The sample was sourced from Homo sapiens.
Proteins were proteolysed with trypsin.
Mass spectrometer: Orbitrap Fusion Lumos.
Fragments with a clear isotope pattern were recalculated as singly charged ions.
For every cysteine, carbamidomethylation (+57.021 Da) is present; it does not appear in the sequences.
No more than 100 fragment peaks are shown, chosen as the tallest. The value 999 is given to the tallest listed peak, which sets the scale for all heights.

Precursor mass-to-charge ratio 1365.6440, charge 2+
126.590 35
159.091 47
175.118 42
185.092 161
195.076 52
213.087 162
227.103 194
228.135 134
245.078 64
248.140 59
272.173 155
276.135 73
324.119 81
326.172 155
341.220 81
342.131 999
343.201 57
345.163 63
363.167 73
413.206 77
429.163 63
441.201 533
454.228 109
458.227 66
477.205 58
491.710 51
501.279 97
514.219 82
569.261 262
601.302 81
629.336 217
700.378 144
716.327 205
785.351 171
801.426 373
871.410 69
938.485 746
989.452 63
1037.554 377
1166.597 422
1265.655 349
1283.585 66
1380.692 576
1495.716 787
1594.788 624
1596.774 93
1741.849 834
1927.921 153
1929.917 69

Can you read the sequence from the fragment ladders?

Since the precursor at m/z 1365.6440 has charge 2+, its neutral mass is 2729.273 Da.

From a start of water plus a proton (19.018), the y ions read from the C-terminal end:
y1 175.118: +156.100 = R
y2 272.173: +97.055 = P
y4 501.279: +229.106 = a gap (could be Q + T, in either order)
y5 629.336: +128.057 = Q
y6 700.378: +71.042 = A
y7 801.426: +101.048 = T
y8 938.485: +137.059 = H
y9 1037.554: +99.069 = V
y10 1166.597: +129.043 = E
y11 1265.655: +99.058 = V
y12 1380.692: +115.037 = D
y13 1495.716: +115.024 = D
y14 1594.788: +99.072 = V
y15 1741.849: +147.061 = F
y16 1927.921: +186.072 = W
Last y ion to whole peptide (MH+): 802.36 = residues not identified by this step

b series | from N-terminus | start H+ (1.007):
b2 213.087: +212.080 = a gap (could be D + P, in either order)
b3 342.131: +129.044 = E
b4 441.201: +99.070 = V
b5 569.261: +128.060 = Q
b6 716.327: +147.066 = F
b8 989.452: +273.125 = a gap (could be C(+57.02) + L/I, or S + W, in either order)

b 716.327 plus y 1927.921 differs from the neutral mass plus two protons by 87.04 = S

Combined: [212.080]EVQFSWFVDDVEVHTAQ[229.106]PR. These steps give only the mass of each gap.

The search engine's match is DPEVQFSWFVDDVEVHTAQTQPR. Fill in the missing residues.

212.080 = DP (calculated 212.080)
229.106 = TQ (calculated 229.106)
The peptide's calculated mass is 2729.272 Da.

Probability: 99%
Annotated peaks: 342.131 b3 | 1741.849 y15 | 1495.716 y13 | 938.485 y8 | 1594.788 y14 | 1380.692 y12 | 441.201 b4 | 1166.597 y10 | 1037.554 y9 | 801.426 y7 | 1265.655 y11 | 569.261 b5 | 629.336 y5 | 716.327 b6 | 227.103 int(PE) | 785.351 b7-H2O | 213.087 b2 | 185.092 a2 | 272.173 y2 | 326.172 int(PEV) | 1927.921 y16 | 700.378 y6 | 228.135 int(VQ) | 454.228 int(PEVQ) | 501.279 y4 | 324.119 b3-H2O | 601.302 int(PEVQF) | 413.206 a4 | 276.135 int(QF) | 363.167 int(QFS) | 989.452 b8 | 248.140 int(QF-CO) | 195.076 b2-H2O | 159.091 imm W | 175.118 y1